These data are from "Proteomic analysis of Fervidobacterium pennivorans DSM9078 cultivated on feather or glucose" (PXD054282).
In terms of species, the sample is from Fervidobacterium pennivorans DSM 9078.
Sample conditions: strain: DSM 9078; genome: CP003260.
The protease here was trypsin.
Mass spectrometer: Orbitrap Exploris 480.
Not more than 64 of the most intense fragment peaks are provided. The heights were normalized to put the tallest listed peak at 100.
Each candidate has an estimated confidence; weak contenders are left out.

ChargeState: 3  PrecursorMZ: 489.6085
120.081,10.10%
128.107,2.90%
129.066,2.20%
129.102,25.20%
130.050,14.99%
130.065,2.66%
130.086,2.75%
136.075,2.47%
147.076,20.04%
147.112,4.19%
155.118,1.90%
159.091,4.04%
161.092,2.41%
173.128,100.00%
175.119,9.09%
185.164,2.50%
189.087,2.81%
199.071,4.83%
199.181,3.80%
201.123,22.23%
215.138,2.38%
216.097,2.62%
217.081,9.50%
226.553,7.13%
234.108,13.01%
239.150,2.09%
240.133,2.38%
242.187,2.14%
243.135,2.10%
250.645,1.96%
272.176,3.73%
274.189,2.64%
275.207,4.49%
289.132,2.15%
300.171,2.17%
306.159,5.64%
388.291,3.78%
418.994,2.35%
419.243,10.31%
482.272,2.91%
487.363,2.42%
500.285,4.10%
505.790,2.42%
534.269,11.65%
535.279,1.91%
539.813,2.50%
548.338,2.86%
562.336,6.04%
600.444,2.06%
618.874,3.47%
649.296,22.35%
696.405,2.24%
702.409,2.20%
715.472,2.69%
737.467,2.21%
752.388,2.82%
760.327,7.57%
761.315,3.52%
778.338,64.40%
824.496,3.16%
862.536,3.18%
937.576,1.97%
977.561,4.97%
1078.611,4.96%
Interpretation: LSSTTDFDIVIKK
Chance of being right: 99%
Modified residues: none; Molecular formula: C66H111N15O22; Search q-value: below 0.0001; From protein: Uncharacterized protein (Ferpe_1343, H9UD27); Residues: 354-366; Protein's organism: Fervidobacterium pennivorans; Termini: one end was not made by the enzyme
Fragment annotation: 173.128 -> a(2), 129.102 -> y(1)-18, 201.123 -> b(2), 120.081 -> Imm-F, 977.561 -> y(8), 1078.611 -> y(9), 275.207 -> y(2), 147.112 -> y(1), 388.291 -> y(3), 862.536 -> y(7), 130.086 -> y(1)-17, 715.472 -> y(6), 539.813 -> y(9)^2+, 487.363 -> y(4), 600.444 -> y(5)